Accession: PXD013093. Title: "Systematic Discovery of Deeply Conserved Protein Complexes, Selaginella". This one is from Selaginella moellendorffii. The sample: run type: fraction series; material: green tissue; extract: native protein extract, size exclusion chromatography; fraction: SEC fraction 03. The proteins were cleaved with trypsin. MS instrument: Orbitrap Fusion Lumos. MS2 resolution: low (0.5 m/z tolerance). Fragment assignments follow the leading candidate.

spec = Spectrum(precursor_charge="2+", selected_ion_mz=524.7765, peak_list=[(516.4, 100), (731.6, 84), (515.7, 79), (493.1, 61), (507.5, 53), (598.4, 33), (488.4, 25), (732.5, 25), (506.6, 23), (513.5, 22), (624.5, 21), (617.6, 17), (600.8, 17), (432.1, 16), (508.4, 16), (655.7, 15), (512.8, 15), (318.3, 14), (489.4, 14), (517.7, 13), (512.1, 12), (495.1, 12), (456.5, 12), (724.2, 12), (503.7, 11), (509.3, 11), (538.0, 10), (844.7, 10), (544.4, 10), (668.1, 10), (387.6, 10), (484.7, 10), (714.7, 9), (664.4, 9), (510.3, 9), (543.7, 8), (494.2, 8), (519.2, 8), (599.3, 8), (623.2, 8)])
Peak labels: 731.6: y6 | 515.7: prec-18(2+) | 488.4: y4 | 732.5: y6 iso1 | 617.6: y5 | 318.3: b3 | 844.7: y7 | 544.4: b5-17
Rank 1: M(+15.99)GINESLLR
P(correct): 99%
Modifications: oxidation on M1 | Molecular formula: C43H77N13O15S | Monoisotopic mass: 1047.5383 Da | Mass error: +0.2 ppm | Backbone bonds with an ion: 4 of 8 | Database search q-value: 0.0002 | Organism: Selaginella moellendorffii | Observed mass: 1047.538 Da | Stretches of unproven order: M1-G2, S6-R9